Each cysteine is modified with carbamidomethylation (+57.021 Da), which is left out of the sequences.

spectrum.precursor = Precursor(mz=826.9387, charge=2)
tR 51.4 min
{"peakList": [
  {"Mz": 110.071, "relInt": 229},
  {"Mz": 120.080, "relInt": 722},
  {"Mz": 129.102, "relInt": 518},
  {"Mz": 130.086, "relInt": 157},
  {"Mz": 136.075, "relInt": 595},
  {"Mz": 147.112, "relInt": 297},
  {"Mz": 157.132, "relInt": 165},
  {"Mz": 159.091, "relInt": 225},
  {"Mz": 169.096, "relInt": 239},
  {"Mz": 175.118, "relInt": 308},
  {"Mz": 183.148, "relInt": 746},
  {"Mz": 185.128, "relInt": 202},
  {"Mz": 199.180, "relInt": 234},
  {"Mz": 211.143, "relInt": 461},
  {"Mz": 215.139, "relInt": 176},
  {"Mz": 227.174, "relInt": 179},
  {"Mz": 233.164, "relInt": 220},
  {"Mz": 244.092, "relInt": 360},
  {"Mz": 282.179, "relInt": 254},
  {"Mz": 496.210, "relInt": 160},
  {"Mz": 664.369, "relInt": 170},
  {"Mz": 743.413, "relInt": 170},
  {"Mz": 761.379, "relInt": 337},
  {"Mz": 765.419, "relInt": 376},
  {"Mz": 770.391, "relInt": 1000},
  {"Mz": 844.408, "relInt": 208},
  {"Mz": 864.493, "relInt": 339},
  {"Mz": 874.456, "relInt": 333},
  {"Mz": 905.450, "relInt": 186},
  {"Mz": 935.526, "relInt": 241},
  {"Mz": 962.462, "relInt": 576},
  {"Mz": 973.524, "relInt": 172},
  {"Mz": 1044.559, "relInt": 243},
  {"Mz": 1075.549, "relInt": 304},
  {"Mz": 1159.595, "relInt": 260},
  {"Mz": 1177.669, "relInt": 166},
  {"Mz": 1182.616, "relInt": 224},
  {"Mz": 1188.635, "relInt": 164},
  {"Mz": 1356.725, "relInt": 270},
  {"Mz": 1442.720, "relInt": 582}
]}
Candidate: LPPWDAVIGNLSGGEK, probability 0.99
Modified residues: none
Formula: C75H117N19O23
Mass error: +3.6 ppm
Bonds covered: 8 of 15
Measured neutral mass: 1651.863 Da
Order not fixed by the main ion series: P3-W4, G9-E15
Fragment assignments:
- y1-H2O, 129.102
- y1-NH3, 130.086
- y1, 147.112
- Imm-W, 159.091
- a2, 183.148
- b2, 211.143
- internal GGE, 244.092
- y8, 761.379
- y15^2+, 770.391
- y9, 874.456
- y10, 973.524
- y11, 1044.559
- y12, 1159.595
- y14, 1442.720

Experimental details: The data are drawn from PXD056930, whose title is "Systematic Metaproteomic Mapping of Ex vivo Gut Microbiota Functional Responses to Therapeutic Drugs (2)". Sample details: organism: human gut metagenome; material: feces (ex vivo cultured gut microbiota). Digest: trypsin. Instrument and fragmentation method: Orbitrap Exploris 480, HCD.